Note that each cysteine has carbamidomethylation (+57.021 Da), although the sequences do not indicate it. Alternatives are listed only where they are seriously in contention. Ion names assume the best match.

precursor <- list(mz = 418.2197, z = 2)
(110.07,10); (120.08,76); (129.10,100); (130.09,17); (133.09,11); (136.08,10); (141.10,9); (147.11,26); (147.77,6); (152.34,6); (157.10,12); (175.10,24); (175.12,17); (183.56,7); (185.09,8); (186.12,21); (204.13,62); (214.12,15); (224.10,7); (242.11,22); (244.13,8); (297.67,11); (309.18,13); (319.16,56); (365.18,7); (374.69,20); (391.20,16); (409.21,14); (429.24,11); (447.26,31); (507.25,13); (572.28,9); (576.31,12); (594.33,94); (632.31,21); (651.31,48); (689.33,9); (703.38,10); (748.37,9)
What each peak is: y1 +K = 147.11 | y2 +G = 204.13 | y3 +D = 319.16 | y4 +K = 447.26 | y5 +F = 594.33 | y5 2+ = 297.67 | b2 +[+27.9949]-NV = 242.11 | b5 +FKD = 632.31 | b6 +G = 689.33 | y1-H2O = 129.10 | y1-NH3 = 130.09 | y2-H2O = 186.12 | y4-H2O = 429.24 | y5-H2O = 576.31 | b2-H2O = 224.10 | a2 = 214.12 | parent-H2O 2+ = 409.21 | internal KD = 244.13 | internal FKD = 391.20 | Imm-F = 120.08
Proposed peptides:
1. [+27.9949]-NVFKDGK	85%
2. other	15%
Chemical formula: C37H58N10O12
Calculated monoisotopic mass: 834.4236 Da
Mass error: +1.5 ppm
Matched intensity: 72%
Measured neutral mass: 834.425 Da
Order not fixed by the main ion series: N1-V2

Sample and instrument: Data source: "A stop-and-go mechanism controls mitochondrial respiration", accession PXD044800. Sample: Saccharomyces cerevisiae. Experimental condition: material: mitochondria. The protein sample was treated with trypsin for digestion. Acquired on Orbitrap Exploris 480.